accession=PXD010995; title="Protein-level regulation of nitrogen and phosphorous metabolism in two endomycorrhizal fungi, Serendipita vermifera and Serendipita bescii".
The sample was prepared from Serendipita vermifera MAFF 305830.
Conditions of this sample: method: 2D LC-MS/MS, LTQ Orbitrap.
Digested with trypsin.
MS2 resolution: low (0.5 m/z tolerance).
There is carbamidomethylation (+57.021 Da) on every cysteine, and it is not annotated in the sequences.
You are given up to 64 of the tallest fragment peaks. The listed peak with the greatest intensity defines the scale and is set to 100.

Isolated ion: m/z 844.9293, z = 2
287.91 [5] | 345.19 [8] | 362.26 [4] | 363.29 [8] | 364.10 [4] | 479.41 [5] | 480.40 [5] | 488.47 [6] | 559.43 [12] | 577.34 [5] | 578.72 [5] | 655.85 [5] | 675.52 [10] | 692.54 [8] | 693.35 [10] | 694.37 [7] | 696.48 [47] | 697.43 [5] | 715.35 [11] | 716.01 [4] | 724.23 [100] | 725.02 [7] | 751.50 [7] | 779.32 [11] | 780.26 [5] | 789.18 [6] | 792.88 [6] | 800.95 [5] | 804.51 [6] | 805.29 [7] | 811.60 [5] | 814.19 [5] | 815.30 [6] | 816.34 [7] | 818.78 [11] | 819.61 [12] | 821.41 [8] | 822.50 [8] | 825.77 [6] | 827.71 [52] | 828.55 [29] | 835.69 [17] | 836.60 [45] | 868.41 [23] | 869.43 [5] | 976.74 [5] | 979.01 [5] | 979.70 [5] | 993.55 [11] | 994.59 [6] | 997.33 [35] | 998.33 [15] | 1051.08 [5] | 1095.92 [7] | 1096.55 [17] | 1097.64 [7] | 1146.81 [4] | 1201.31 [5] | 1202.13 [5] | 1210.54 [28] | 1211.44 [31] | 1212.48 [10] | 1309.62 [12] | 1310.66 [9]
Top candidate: NQHVNVQ(+0.98)GDHASIIR [98%]
PTMs: deamidation on Q7
Molecular formula: C70H113N25O24
Matched intensity: 49%
Bond coverage: 9 of 14
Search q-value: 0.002
Protein match: beta-glucosidase (M408DRAFT_18815, A0A0C3BQT7)
Taxon: Serendipita vermifera
Precursor neutral mass: 1687.844 Da
Residues the ladder does not order: N1-Q2, A11-R15
Peak assignments: y13²⁺ (724.23); y6 (696.48); y9 (997.33); y11 (1210.54); y8 (868.41); precursor-H2O²⁺ (835.69); y10 (1096.55); y9 13C (998.33); y12 (1309.62); y5 (559.43); b9 (993.55); b6-NH3 (675.52); y12 13C (1310.66); b3-NH3 (363.29); b7 (821.41); y10 13C (1097.64); b9 13C (994.59); b4 (479.41); y7 (811.60); y8 13C (869.43); y6 13C (697.43); b3-H2O (362.26)